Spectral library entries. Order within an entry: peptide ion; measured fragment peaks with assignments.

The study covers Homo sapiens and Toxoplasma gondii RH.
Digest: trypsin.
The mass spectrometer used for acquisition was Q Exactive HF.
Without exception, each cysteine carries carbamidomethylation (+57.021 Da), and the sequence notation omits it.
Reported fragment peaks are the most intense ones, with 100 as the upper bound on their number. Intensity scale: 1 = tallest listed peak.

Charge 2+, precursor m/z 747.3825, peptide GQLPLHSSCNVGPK
1) 110.072	0.031 = immonium H
2) 120.081	0.030
3) 129.103	0.056 = y1-H2O
4) 136.076	0.032
5) 147.113	0.030 = y1
6) 169.061	0.026 = b2-NH3
7) 175.120	0.061
8) 186.088	0.113 = b2
9) 201.124	0.045
10) 211.107	0.024
11) 226.119	0.027
12) 244.166	0.054 = y2
13) 269.125	0.025
14) 283.142	0.046
15) 286.140	0.054
16) 299.172	0.030 = b3
17) 301.188	0.078 = y3
18) 313.171	0.035
19) 340.166	0.022
20) 353.221	0.033
21) 464.194	0.028
22) 479.226	0.032
23) 484.225	0.125 = y9-H2O++
24) 491.215	0.023
25) 493.231	0.290 = y9++
26) 503.295	0.026
27) 539.257	0.025
28) 554.764	0.075
29) 558.286	0.029
30) 574.294	0.025
31) 576.280	0.037
32) 580.273	0.052
33) 589.292	0.094 = y11-H2O++
34) 598.299	0.268 = y11++
35) 602.334	0.051
36) 606.272	0.043
37) 615.511	0.037
38) 618.378	0.028
39) 631.310	0.124
40) 639.513	0.033
41) 642.057	0.033
42) 654.839	0.090 = y12++
43) 675.318	0.086
44) 677.313	0.053
45) 678.949	0.045
46) 680.317	0.027
47) 682.336	0.075
48) 685.272	0.053
49) 691.325	0.070
50) 694.186	0.023
51) 700.363	0.270
52) 704.328	0.030
53) 710.342	0.039
54) 712.339	0.082
55) 714.372	0.076
56) 716.396	0.064
57) 729.346	0.114
58) 731.362	0.038
59) 737.847	0.086
60) 742.433	0.185
61) 761.364	0.251 = y7
62) 769.370	0.073
63) 773.377	0.046
64) 778.335	0.054
65) 784.395	0.167
66) 787.397	0.048
67) 796.342	0.178
68) 798.357	0.118
69) 804.356	0.101
70) 810.367	0.047
71) 819.907	0.107
72) 821.382	0.044
73) 828.412	0.067
74) 830.386	0.192 = y8-H2O
75) 838.368	0.059
76) 843.437	0.180
77) 848.393	0.753 = y8
78) 855.428	0.040
79) 861.394	0.054
80) 865.395	0.196
81) 867.410	0.130
82) 868.935	0.057
83) 871.448	0.101
84) 876.392	0.130
85) 884.452	0.594
86) 895.408	0.291
87) 897.446	0.121
88) 945.980	0.127
89) 946.464	0.216
90) 952.427	0.078
91) 967.430	0.209
92) 978.472	0.064
93) 982.449	0.213
94) 985.456	0.712 = y9
95) 999.496	0.306
96) 1060.506	0.241
97) 1098.544	0.328 = y10
98) 1125.484	0.099
99) 1131.536	0.167
100) 1195.587	1.000 = y11
Match confidence: very strong

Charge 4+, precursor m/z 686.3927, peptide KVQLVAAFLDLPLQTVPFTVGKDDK
1) 120.081	0.023 = immonium F
2) 183.150	0.018
3) 211.145	0.012 = b2-NH3
4) 242.150	0.010 = int QL
5) 261.158	0.011 = int FL
6) 339.203	0.062 = b3-NH3
7) 341.219	0.012 = int VQL
8) 376.186	0.021 = int FLD
9) 422.242	0.048
10) 440.252	0.034 = int PLQT
11) 469.317	0.013 = b4
12) 483.292	0.011
13) 503.764	0.016 = y9++
14) 504.267	0.027
15) 505.262	0.014 = y4
16) 521.309	0.053
17) 539.319	0.022 = int PLQTV
18) 544.268	0.015 = y5-H2O
19) 562.284	0.084 = y5
20) 568.382	0.046 = b5
21) 604.331	0.020
22) 613.279	0.019
23) 630.358	0.040 = int PFTVGK
24) 639.421	0.079 = b6
25) 650.346	0.015
26) 659.840	0.030
27) 661.350	0.037 = y6
28) 667.847	0.022 = y12++
29) 683.357	0.018
30) 703.334	0.018
31) 710.455	0.198 = b7
32) 733.376	0.021
33) 745.388	0.051
34) 762.392	0.058 = y7
35) 772.918	0.079 = y14++
36) 857.532	0.264 = b8
37) 860.410	0.075
38) 909.461	0.042 = y8
39) 932.118	0.025
40) 945.496	0.030
41) 988.512	0.033 = y9-H2O
42) 1006.523	1.000 = y9
43) 1085.639	0.334 = b10
44) 1100.599	0.041
45) 1103.540	0.085
46) 1105.582	0.130 = y10
47) 1206.626	0.210 = y11
Match confidence: very strong

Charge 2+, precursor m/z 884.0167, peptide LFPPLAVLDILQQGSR
1) 110.072	0.010
2) 120.081	0.027 = immonium F
3) 129.103	0.018
4) 136.077	0.025
5) 141.103	0.012
6) 147.113	0.014
7) 169.098	0.011
8) 175.120	0.022 = y1
9) 183.150	0.028 = int PL-CO
10) 195.113	0.011 = int PP
11) 197.129	0.015
12) 201.123	0.020
13) 211.145	0.028 = int PL
14) 213.162	0.012
15) 222.676	0.010
16) 226.119	0.025
17) 233.167	0.014 = a2
18) 234.147	0.018
19) 242.150	0.014 = int LQ
20) 243.135	0.017
21) 244.871	0.012
22) 261.158	0.017 = b2
23) 276.558	0.014
24) 282.180	0.025 = int PLA
25) 332.160	0.022
26) 341.146	0.018
27) 379.236	0.051 = int PPLA
28) 552.800	0.042
29) 557.436	0.040
30) 565.320	0.046
31) 619.318	0.056
32) 626.381	0.062
33) 679.350	0.057
34) 702.348	0.076
35) 753.938	1.000 = y14++
36) 801.450	0.137 = y7
37) 812.384	0.094
38) 827.462	0.086 = y15++
39) 917.470	0.124
40) 1029.566	0.433 = y9
41) 1128.636	0.369 = y10
42) 1130.960	0.140
43) 1199.685	0.294 = y11
44) 1364.735	0.189
45) 1409.811	0.583 = y13
46) 1518.575	0.221
47) 1597.584	0.248
Match confidence: very strong